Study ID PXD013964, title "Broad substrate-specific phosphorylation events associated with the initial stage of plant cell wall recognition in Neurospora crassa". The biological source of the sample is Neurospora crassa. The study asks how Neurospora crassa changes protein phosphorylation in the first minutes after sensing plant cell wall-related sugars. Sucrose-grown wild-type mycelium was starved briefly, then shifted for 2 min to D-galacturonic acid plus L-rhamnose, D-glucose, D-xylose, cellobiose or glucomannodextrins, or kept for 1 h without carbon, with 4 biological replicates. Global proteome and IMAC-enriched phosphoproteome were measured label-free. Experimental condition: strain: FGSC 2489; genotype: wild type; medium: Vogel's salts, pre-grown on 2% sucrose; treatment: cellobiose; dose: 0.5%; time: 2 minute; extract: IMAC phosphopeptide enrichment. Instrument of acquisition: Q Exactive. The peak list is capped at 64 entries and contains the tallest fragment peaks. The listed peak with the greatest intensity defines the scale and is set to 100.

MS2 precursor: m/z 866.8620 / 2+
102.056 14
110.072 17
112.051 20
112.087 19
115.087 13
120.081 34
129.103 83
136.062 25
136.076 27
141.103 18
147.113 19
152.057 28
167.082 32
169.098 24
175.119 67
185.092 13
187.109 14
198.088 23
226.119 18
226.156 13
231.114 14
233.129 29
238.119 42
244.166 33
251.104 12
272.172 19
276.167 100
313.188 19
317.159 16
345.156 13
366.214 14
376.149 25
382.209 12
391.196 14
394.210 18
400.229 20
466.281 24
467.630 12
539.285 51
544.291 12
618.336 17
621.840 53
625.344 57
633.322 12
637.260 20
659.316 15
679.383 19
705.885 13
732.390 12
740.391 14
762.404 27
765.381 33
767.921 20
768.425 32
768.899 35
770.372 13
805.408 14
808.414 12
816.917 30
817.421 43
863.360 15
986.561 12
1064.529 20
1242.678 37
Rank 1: S(ph)AGFKADLPEPES(ph)PK - 0.99
Formula: C70H111N17O30P2 | Monoisotopic mass: 1731.7158 Da | Mass error: -3.7 ppm | Explained intensity: 26% | Order not shown by the fragments: S1-L8, P9-E10, P11-S13
Fragment matches: 147.113 y1 | 244.166 y2 | 637.260 y5 | 863.360 y7 | 129.103 y1-H2O | 226.156 y2-H2O | 313.188 y3-H3PO4 | 539.285 y5-H3PO4 | 765.381 y7-H3PO4 | 1064.529 y10-H3PO4 | 198.088 b3-H3PO4 | 345.156 b4-H3PO4 | 544.291 b6-H3PO4 | 659.316 b7-H3PO4 | 102.056 Imm-E | 120.081 Imm-F